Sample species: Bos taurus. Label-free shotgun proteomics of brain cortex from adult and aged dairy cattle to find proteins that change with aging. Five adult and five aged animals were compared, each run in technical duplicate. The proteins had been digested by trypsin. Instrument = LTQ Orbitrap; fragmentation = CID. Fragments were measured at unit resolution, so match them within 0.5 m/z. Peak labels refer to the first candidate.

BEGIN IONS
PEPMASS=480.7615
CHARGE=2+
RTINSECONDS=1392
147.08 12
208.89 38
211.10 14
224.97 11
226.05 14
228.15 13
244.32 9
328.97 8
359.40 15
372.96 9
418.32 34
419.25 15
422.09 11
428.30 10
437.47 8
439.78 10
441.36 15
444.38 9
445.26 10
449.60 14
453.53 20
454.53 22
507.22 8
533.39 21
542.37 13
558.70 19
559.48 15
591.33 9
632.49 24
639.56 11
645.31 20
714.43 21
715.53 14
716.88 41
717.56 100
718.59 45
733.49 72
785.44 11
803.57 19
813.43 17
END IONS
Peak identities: {"y1 +K": 147.08, "y5": 533.39, "y6 +V": 632.49, "y7 +T": 733.49, "b2 +VQ": 228.15, "b4 +TV": 428.30, "b5 +N": 542.37, "b2-NH3": 211.10}
Best hit: VQTVNSQGK
Match confidence: 99%
Modifications: none; Theoretical neutral mass: 959.5036 Da; Precursor mass error: +5.0 ppm; Cleavages seen: 5 of 8; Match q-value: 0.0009; Protein: Neural cell adhesion molecule L1 (L1CAM, A0A3Q1MLS9); Observed mass: 959.508 Da; Order not fixed by the main ion series: V1-Q2, S6-G8